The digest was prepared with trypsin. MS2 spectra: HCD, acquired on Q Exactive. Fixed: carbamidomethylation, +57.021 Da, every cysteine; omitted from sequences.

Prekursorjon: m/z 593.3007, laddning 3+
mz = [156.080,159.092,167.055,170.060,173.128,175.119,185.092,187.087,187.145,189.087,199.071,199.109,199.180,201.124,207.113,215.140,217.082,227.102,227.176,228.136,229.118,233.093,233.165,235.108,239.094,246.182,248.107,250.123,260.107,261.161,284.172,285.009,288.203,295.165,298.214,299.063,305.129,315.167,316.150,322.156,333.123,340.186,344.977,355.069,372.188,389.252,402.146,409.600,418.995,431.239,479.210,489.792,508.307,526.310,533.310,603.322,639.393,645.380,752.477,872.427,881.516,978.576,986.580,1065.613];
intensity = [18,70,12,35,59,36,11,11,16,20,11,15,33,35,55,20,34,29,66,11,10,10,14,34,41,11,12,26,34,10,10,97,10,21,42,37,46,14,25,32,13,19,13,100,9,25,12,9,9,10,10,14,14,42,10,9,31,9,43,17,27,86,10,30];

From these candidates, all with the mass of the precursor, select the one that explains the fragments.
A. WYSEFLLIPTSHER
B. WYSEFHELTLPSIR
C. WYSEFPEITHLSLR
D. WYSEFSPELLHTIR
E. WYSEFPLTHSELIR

Answer D: WYSEFSPELLHTIR. In terms of matched b and y ions, the counts are 3 for A, 4 for B, 4 for C, 11 for D and 4 for E.

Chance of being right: 99%
Fragment matches:
159.09: imm W
175.12: y1
288.20: y2
322.16: a2
340.19: internal PEL
389.25: y3
489.79: y8^2
508.31: y4-18
526.31: y4
533.31: y9^2
639.39: y5
752.48: y6
881.52: y7
978.58: y8
1065.61: y9